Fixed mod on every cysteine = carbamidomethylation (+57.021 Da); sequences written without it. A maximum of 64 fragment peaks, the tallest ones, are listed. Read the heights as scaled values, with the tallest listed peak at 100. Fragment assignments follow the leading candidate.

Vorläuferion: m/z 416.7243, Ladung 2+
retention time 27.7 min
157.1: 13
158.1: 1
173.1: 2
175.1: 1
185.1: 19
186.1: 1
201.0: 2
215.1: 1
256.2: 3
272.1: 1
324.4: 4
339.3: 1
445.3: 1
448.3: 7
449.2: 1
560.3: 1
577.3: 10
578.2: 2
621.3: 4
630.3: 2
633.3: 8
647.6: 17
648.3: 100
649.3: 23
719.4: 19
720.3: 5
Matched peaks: 157.1: a2, 185.1: b2, 256.2: b3, 448.3: y4, 449.2: y4+i, 577.3: y5, 578.2: y5+i, 648.3: y6, 649.3: y6+i, 719.4: y7, 720.3: y7+i
Matches: {"LAAEATEK": "very high, 99%"}
Modifications: none
Error: +0.3 ppm
Matched intensity: 81%
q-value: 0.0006
Protein's organism: Bdellovibrio bacteriovorus
Order not fixed by the main ion series: A5-K8

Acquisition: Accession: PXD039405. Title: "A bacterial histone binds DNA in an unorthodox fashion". Experimental condition: organism: Bdellovibrio bacteriovorus; material: cells; extract: sucrose gradient top fraction (soluble cytosolic proteins); method: LTQ Orbitrap Velos, CID, 120 min stepped gradient. For digestion, trypsin was used. Fragmentation was done with CID. Fragment m/z values are accurate only to about 0.5.